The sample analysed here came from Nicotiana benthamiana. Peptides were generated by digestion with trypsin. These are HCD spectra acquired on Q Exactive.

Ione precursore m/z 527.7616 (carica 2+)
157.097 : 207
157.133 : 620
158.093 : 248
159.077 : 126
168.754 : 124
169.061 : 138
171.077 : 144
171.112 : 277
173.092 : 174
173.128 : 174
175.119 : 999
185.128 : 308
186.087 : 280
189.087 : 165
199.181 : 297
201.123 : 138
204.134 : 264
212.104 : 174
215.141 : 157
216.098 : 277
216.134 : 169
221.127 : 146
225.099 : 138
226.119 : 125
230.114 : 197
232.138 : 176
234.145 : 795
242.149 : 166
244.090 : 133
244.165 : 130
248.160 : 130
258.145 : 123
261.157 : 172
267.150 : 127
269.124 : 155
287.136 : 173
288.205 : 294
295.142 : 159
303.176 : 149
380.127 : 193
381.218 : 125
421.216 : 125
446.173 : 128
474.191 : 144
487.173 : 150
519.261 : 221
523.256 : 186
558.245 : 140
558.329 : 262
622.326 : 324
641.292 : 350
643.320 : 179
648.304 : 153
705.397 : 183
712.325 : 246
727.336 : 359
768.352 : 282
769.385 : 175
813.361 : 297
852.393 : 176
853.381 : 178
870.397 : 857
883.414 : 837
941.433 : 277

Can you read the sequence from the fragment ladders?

With a charge of 2+, the precursor at m/z 527.7616 amounts to 1053.509 Da as a neutral molecule.

From the C-terminus, the y series, with water plus one proton (19.018) as its origin:
y1 175.119: +156.101 = R
y 641.292: +466.173 = residues not identified by this step
y 712.325: +71.033 = A
y 870.397: +158.072 = possibly A + S, or G + T (order not shown)
y 941.433: +71.036 = A
MH+ minus the last y ion: 113.08 = L/I

Here is the b series, read from the N-terminus and starting from a proton (1.007):
b2 185.128: +184.121 = possibly A + L/I (order not shown)
b3 242.149: +57.021 = G

The complement of y 712.325 lies 101.05 from b 242.149: T

Together the steps give LAGTA[gap 466.173]R, with each open stretch written as its mass. I and L are not distinguished.

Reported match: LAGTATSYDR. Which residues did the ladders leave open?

TSYD accounts for the 466.173 gap (calc. 466.170).
Calculated mass 1053.509 Da; observed 1053.509 Da.

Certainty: very strong
Peaks accounted for:
157.133 → a2
158.093 → y1-NH3
175.119 → y1
185.128 → b2
212.104 → internal-AGT-H2O
230.114 → internal-AGT
242.149 → b3
641.292 → y5
712.325 → y6
852.393 → y8-H2O
870.397 → y8
941.433 → y9